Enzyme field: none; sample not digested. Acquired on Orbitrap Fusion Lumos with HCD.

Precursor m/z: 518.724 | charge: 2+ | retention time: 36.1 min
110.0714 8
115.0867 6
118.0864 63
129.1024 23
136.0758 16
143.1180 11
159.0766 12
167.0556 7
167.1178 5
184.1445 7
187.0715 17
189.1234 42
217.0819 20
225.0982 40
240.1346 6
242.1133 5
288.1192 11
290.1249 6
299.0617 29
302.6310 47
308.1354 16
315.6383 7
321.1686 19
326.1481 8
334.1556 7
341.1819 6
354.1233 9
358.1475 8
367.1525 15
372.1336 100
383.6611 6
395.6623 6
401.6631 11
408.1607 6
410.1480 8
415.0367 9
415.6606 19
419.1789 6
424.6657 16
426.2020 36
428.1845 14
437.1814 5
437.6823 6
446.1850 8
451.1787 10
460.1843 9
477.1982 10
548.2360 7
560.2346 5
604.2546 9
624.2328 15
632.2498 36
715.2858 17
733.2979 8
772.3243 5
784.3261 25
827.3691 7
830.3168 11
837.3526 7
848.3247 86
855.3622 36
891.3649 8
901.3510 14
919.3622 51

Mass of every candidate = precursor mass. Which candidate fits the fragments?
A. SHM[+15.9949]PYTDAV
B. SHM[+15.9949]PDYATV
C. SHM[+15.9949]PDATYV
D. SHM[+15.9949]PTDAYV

Candidate A. Matched b and y ions per candidate: 11 for A, 5 for B, 5 for C and 5 for D.

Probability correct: 0.99
Fragment matches:
immonium H 110.0714
y1+ 118.0864
immonium Y 136.0758
DA-CO internal 159.0766
DA internal 187.0715
y2+ 189.1234
TD internal 217.0819
b2+ 225.0982
TDA internal 288.1192
b3-CH4SO+ 308.1354
b3-H2O+ 354.1233
b6-H2O++ 358.1475
b6++ 367.1525
b3+ 372.1336
M[+15.9949]PY internal 408.1607
b7-H2O++ 415.6606
b7++ 424.6657
b4-H2O+ 451.1787
b8++ 460.1843
PYTD internal 477.1982
PYTDA internal 548.2360
a5+ 604.2546
b5+ 632.2498
b6-H2O+ 715.2858
b6+ 733.2979
b7-CH4SO+ 784.3261
b7-H2O+ 830.3168
b7+ 848.3247
b8-CH4SO+ 855.3622
a8+ 891.3649
b8-H2O+ 901.3510
b8+ 919.3622